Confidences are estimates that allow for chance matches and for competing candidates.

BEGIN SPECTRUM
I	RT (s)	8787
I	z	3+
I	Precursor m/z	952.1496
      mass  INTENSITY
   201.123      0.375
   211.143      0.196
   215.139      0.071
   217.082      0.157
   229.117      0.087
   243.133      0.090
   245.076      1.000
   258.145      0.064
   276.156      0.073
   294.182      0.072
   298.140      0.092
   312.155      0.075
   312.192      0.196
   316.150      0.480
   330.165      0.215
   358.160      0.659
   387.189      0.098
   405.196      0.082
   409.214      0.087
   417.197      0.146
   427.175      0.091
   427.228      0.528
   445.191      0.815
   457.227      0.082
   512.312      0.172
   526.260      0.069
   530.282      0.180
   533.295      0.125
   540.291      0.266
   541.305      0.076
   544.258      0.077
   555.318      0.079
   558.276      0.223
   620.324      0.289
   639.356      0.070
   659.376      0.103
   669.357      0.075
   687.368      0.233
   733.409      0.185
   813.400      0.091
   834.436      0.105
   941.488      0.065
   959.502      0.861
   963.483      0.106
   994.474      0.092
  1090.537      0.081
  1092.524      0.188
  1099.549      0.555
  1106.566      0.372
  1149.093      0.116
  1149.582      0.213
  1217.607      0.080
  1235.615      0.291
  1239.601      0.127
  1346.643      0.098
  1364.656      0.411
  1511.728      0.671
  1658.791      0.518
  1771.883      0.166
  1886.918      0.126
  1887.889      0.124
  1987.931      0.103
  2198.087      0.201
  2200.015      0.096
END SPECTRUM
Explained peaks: 201.123: b(2); 211.143: int PL; 215.139: int LT; 217.082: int TD; 229.117: int ID; 243.133: int EI; 245.076: int DE; 258.145: y(2)-H2O; 276.156: y(2); 294.182: int PLT-H2O; 298.140: b(3)-H2O; 312.155: int LTD-H2O; 312.192: int PLT; 316.150: b(3); 330.165: int LTD; 358.160: int IDE; 387.189: y(3)-H2O; 405.196: y(3); 417.197: a(4); 445.191: b(4); 457.227: int DEIV; 530.282: a(5); 533.295: y(4); 558.276: b(5); 620.324: y(5); 687.368: int PLTDLF; 733.409: y(6); 941.488: y(8)-H2O; 959.502: y(8); 994.474: y(16)^2; 1090.537: y(18)-H2O^2; 1099.549: y(18)^2; 1106.566: y(9); 1149.093: y(19)^2; 1217.607: y(10)-H2O; 1235.615: y(10); 1346.643: y(11)-H2O; 1364.656: y(11); 1511.728: y(12); 1658.791: y(13); 1771.883: y(14); 1886.918: y(15); 1987.931: y(16); 2198.087: y(18)
Proposed peptide: SIDEIVPLTDLFFEEFPELSKEEK (confident)
Mods: none; Chemical formula: C132H200N26O44; Precursor mass error: +2.0 ppm; Bond coverage: 19 of 23; Organism: Streptococcus mutans; Precursor neutral mass: 2853.427 Da; Residues whose order the peaks leave open: S1-I2, P7-L8, P17-E18, E23-K24

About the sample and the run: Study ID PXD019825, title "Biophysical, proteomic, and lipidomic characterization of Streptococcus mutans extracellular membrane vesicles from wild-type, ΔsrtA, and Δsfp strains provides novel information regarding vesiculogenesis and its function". Species of origin: Streptococcus mutans serotype C. Recorded for this sample: material: cytoplasmic membrane; medium: Terleckyj defined medium; genotype: srtA deletion. Enzymatic digestion was performed using trypsin. Spectrometer: Q Exactive HF.